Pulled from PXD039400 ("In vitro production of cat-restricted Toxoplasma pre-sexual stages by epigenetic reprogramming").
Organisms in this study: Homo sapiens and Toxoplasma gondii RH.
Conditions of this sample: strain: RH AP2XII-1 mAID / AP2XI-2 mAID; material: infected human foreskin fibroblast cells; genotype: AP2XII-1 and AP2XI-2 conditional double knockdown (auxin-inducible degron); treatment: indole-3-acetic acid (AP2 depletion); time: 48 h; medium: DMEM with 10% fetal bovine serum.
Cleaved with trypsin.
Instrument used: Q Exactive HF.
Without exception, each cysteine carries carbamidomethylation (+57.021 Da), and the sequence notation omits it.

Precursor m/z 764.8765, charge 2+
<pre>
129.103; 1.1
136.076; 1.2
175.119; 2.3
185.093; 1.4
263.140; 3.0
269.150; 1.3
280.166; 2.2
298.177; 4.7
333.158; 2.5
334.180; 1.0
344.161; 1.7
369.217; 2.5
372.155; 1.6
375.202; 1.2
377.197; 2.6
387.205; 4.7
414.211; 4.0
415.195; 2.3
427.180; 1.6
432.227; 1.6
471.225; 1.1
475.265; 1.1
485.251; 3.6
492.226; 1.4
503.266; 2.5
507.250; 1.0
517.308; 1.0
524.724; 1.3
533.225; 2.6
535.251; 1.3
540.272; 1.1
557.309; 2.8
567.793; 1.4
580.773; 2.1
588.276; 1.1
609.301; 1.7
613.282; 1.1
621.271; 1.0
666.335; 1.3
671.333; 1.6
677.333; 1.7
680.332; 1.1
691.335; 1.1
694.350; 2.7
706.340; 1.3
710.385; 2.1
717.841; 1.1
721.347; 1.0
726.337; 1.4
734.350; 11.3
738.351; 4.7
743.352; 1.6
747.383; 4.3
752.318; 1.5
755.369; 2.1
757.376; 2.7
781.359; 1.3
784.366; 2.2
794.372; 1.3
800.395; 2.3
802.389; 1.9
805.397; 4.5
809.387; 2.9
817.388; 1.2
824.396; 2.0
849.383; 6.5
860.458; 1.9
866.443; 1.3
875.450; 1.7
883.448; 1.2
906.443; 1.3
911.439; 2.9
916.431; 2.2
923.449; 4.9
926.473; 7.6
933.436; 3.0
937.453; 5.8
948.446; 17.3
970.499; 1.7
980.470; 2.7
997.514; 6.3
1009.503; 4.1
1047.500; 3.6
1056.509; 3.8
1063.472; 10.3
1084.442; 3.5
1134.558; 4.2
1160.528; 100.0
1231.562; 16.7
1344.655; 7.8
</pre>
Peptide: SPLAPDVDIEDMAR
Probability correct: 0.90
Modified residues: none
Theoretical neutral mass: 1527.7239 Da
Precursor mass error: +9.5 ppm
Backbone bonds with an ion: 12 of 13
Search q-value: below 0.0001
Protein's organism: Toxoplasma gondii
Order not shown by the fragments: M12-A13
Interpreted peaks: 175.119: y1 | 377.197: y3 | 492.226: y4 | 621.271: y5 | 734.350: y6 | 849.383: y7 | 948.446: y8 | 1063.472: y9 | 1160.528: y10 | 580.773: y10²⁺ | 1231.562: y11 | 1344.655: y12 | 721.347: y13²⁺ | 185.093: b2 | 298.177: b3 | 369.217: b4 | 280.166: b3-H2O
Likely interfering peptide: LALSYHDLGQFNQCQTQLR, 3+, precursor 764.71. Ions: 517.308: y4 | 800.395: b7 | 805.397: y6 | 970.499: b9 | 1047.500: y8